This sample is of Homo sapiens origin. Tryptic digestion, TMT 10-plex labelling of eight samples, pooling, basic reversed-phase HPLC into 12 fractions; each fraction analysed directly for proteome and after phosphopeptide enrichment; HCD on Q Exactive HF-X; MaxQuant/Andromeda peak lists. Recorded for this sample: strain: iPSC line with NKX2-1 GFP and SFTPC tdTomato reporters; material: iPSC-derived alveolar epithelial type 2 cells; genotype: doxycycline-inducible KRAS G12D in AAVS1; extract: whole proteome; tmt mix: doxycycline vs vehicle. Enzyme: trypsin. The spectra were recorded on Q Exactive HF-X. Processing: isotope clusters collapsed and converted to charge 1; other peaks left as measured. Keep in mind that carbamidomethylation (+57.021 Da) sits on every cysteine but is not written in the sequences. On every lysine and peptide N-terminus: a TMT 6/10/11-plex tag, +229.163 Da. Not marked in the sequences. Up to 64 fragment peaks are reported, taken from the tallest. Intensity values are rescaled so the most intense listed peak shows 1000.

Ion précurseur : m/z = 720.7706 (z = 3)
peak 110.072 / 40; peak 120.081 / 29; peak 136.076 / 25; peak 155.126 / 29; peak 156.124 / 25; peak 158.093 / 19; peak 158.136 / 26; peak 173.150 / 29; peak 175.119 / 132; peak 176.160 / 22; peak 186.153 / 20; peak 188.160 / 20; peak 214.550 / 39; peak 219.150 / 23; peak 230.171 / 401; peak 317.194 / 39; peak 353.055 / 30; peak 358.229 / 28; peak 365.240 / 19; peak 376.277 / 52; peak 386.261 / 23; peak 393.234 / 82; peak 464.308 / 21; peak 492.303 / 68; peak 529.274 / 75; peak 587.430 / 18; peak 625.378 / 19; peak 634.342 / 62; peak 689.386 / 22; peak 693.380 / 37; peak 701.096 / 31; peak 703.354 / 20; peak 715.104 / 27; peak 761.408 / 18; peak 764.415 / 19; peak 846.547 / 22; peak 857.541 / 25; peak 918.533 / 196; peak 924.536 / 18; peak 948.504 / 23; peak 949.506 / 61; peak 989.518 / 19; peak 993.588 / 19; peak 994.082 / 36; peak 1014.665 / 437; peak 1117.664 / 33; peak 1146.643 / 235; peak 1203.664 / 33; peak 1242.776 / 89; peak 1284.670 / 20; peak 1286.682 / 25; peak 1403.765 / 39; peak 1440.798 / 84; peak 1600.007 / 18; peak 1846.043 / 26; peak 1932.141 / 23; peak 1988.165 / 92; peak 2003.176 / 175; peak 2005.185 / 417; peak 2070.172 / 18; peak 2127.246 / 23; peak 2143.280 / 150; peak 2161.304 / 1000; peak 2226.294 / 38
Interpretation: KESDLN[+0.9840]GAQIKLR
Match confidence: weak
Lower-ranked matches: none in contention
Fragment ions:
y1-NH3 158.093
y1 175.119
tag ion 230.171
b1 587.430
b4 918.533
y7 1014.665
b6 1146.643
b7 1203.664
y9 1242.776